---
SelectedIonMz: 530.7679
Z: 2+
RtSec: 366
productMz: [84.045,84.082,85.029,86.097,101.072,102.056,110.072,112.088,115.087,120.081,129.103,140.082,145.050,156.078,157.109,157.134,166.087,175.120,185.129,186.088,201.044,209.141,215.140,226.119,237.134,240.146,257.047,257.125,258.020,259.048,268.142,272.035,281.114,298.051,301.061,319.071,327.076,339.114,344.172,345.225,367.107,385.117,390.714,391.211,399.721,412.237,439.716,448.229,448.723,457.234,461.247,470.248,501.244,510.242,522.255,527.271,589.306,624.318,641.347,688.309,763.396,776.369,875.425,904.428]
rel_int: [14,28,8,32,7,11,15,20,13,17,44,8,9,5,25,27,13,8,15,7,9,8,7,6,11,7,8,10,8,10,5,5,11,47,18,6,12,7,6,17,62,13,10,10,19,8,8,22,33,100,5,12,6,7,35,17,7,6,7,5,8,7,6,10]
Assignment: RQANGPRDF
Confidence: 0.99
Chemical formula: C44H69N17O14 | Organism: Nitrospira moscoviensis | Residues whose order the peaks leave open: A3-N4
Fragment assignments:
m/z 522.255: precursor-17^2
m/z 448.229: b_8^2
m/z 112.088: immonium R-17
m/z 120.081: immonium F
m/z 527.271: b_5
m/z 84.045: immonium Q-17
m/z 166.087: y_1
m/z 470.248: b_4
m/z 281.114: y_2
m/z 904.428: y_8
m/z 390.714: b_7^2
m/z 439.716: b_8-17^2
m/z 763.396: b_7-17
m/z 510.242: b_5-17
m/z 101.072: immonium Q
m/z 776.369: y_7
m/z 624.318: b_6
m/z 268.142: b_2-17
m/z 688.309: y_6-17

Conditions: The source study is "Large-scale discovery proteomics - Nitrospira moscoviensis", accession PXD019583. The sample was sourced from Nitrospira moscoviensis. Experimental condition: strain: M-1; genome: NZ_CP011801.1; material: cells; medium: NOB mineral salts medium with nitrite; setting: membrane bioreactor, steady state; extract: membrane protein fraction (DDM solubilised). Digestion: chymotrypsin. The mass spectrometer used for acquisition was Q Exactive.